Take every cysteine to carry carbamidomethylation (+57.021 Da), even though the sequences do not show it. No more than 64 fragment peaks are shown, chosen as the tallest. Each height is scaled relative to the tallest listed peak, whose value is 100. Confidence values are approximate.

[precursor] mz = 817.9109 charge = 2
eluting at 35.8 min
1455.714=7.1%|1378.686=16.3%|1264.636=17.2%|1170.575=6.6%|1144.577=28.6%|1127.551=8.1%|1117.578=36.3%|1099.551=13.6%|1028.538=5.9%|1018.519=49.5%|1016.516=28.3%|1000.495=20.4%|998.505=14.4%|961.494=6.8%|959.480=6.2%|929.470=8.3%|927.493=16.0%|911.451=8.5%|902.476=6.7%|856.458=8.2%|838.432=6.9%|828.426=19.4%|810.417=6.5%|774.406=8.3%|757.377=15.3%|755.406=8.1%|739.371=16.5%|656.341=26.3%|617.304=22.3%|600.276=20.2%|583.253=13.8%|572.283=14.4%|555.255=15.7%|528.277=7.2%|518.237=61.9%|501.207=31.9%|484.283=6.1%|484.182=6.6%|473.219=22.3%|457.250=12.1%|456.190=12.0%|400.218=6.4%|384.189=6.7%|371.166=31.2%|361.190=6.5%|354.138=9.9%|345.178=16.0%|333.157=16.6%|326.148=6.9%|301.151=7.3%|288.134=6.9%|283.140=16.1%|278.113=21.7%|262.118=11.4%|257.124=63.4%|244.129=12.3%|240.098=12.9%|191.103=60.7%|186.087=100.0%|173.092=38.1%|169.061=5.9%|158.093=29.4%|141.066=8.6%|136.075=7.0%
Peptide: NAANFVGDKVQGATATA
Probability: 0.99
Elemental formula: C69H111N21O25
Calculated monoisotopic mass: 1633.8060 Da
Share of listed intensity explained: 68%
Bond coverage: 9 of 16
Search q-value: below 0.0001
Source protein: Glucose-repressible protein (SMACR_02601, A0A8S9A659)
Position in protein: 6-22
Species: Sordaria macrospora
Measured neutral mass: 1633.807 Da
Assigned peaks: 191.10 -> y2 | 961.49 -> y10 | 1018.52 -> y11 | 1117.58 -> y12 | 1264.64 -> y13 | 1378.69 -> y14 | 186.09 -> b2 | 257.12 -> b3 | 371.17 -> b4 | 518.24 -> b5 | 617.30 -> b6 | 1016.52 -> b10 | 1144.58 -> b11 | 173.09 -> y2-H2O | 244.13 -> y3-H2O | 345.18 -> y4-H2O | 1000.50 -> y11-H2O | 169.06 -> b2-NH3 | 240.10 -> b3-NH3 | 354.14 -> b4-NH3 | 501.21 -> b5-NH3 | 600.28 -> b6-NH3 | 998.51 -> b10-H2O | 1127.55 -> b11-NH3 | 158.09 -> a2 | 262.12 -> int(NF) | 301.15 -> int(GDK) | 333.16 -> int(ANF) | 361.19 -> int(NFV) | 400.22 -> int(VGDK)

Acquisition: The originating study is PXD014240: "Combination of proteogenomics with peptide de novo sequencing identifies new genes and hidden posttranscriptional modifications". Sample: Sordaria macrospora. Sample details: strain: R19027 (wild type); genotype: wild type; genome: PRJNA391581; material: mycelium; time: 7 days; medium: BMM liquid medium; method: trypsin digestion, pH 8. The protease here was trypsin.